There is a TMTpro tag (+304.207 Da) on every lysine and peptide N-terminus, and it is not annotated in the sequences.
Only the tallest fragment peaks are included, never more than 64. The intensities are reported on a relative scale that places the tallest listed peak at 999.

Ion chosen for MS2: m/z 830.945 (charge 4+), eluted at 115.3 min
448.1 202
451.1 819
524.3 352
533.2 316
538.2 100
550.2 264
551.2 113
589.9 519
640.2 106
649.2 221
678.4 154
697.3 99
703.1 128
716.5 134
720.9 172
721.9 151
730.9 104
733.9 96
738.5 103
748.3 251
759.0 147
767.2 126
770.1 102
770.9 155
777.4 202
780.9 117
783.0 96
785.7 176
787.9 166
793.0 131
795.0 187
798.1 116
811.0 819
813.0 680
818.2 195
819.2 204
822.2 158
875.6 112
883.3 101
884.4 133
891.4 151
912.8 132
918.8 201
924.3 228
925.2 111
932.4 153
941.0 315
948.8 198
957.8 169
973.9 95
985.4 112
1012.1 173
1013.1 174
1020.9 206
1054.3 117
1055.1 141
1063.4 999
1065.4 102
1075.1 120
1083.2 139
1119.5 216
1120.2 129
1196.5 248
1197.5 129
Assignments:
- 451.1: y(1)
- 550.2: y(2)
- 697.3: y(3)
- 811.0: y(4)
- 924.3: y(5)
- 891.4: y(13)^2+
- 1063.4: y(16)^2+
- 1119.5: y(17)^2+
- 533.2: b(2)
- 748.3: b(4)
- 1196.5: b(8)
- 884.4: b(13)^2+
- 941.0: b(14)^2+
- 1065.4: b(7)-H2O
- 551.2: y(2) M+1
- 925.2: y(5) M+1
- 1197.5: b(8) M+1
Hits:
- DLSQM(ox)TSITQNDIISTLQSLNM(ox)VK	0.99
PTMs: oxidation on M5 and oxidation on M22 | Chemical formula: C128[13C]14H244N32[15N]4O49S2 | Theoretical neutral mass: 3319.7500 Da | Intensity explained: 40% | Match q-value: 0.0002 | Measured neutral mass: 3319.751 Da

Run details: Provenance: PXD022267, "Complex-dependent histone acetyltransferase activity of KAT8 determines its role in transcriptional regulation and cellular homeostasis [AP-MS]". The sample material stems from Homo sapiens. Protein digestion was performed with trypsin. Mass spectrometer: Orbitrap Fusion Lumos. Fragmentation method: CID. Low-resolution MS/MS; allow 0.5 m/z on fragment masses.